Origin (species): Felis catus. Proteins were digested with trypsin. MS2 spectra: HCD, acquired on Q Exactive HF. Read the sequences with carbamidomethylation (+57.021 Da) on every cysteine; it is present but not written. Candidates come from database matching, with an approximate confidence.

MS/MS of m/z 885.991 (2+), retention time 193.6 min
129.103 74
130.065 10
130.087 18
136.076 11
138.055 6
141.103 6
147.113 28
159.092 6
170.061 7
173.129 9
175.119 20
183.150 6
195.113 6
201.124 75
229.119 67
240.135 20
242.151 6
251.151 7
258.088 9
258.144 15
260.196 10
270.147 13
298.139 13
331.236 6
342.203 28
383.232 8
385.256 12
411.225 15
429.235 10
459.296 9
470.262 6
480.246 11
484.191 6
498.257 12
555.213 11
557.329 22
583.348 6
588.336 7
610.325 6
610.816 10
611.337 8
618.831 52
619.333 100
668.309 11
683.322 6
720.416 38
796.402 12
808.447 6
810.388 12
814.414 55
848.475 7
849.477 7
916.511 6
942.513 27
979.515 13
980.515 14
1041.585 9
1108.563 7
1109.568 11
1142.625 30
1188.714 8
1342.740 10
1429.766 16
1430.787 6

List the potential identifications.
DILSSITVKPCPEAIK, 99%

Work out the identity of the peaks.
y1-18: 129.103
y1-17: 130.087
y1: 147.113
a2: 201.124
b2: 229.119
y2: 260.196
int. PEA: 298.139
y3: 331.236
b3: 342.203
b4-18: 411.225
b4: 429.235
b5-18: 498.257
y5: 557.329
b6-18: 611.337
int. PCPEAI: 668.309
y7-18: 796.402
y7: 814.414
y8: 942.513
y9: 1041.585
y10: 1142.625
y12: 1342.740
y13: 1429.766

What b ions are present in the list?
b2, b3 and b4.